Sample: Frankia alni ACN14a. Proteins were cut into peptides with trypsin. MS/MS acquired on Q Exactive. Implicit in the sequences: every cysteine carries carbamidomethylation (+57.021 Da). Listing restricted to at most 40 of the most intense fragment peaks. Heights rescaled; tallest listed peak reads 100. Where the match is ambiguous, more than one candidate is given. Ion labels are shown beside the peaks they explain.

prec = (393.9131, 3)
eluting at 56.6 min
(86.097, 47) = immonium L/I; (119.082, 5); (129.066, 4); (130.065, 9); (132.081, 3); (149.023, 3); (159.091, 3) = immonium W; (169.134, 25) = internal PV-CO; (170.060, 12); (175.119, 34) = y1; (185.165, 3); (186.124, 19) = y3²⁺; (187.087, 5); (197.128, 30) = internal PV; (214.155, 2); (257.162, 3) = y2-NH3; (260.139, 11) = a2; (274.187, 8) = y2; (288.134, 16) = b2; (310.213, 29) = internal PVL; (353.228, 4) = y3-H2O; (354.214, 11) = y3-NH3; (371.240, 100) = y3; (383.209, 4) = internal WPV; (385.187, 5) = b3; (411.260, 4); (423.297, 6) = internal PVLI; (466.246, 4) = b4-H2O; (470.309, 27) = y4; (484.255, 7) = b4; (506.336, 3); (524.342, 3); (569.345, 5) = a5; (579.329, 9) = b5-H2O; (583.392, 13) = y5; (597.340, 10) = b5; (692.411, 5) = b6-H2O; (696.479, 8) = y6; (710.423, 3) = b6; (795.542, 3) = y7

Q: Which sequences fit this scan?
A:
1) TWPVLIVPVR | near certain, 99%